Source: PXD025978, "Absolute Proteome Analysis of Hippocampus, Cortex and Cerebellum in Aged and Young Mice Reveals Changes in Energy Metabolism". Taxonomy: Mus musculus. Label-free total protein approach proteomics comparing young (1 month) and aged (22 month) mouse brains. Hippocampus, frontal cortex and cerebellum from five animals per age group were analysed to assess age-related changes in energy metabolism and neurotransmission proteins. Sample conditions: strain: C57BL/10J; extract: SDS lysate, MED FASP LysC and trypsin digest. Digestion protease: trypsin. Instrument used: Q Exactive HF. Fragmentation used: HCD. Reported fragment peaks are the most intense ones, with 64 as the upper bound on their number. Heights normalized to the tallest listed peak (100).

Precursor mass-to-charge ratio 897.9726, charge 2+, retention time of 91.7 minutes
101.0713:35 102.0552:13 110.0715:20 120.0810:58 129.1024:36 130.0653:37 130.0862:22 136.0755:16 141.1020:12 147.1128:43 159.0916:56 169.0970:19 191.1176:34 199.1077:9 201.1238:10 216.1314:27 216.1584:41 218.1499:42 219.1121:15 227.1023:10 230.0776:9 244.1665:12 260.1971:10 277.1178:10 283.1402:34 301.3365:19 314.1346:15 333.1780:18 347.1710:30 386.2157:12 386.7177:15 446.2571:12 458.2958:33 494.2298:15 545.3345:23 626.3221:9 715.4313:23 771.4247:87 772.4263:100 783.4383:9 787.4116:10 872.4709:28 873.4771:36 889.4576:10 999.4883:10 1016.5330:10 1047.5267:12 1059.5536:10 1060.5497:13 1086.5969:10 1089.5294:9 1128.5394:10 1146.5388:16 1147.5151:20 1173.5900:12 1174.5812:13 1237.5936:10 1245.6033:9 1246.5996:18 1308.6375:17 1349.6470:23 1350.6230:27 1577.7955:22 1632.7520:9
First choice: NDEGIAYRGLFIIDAK
Posterior probability: 0.90
Modifications: none
Mass error: -0.3 ppm
Share of listed intensity explained: 23%
Backbone bonds with an ion: 6 of 15
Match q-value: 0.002
Protein match: Peroxiredoxin-2 (Prdx2, Q61171)
Precursor neutral mass: 1793.931 Da
Stretches of unproven order: N1-D2, E3-L10, F11-I12
Identified fragments: immonium E = 102.06, immonium F = 120.08, y1-H2O = 129.10, y1-NH3 = 130.09, immonium Y = 136.08, y1 = 147.11, y2-NH3 = 201.12, y2 = 218.15, b2 = 230.08, y3 = 333.18, y4 = 446.26, y14++ = 783.44, precursor-NH3++ = 889.46, b10 = 1089.53, b14 = 1577.80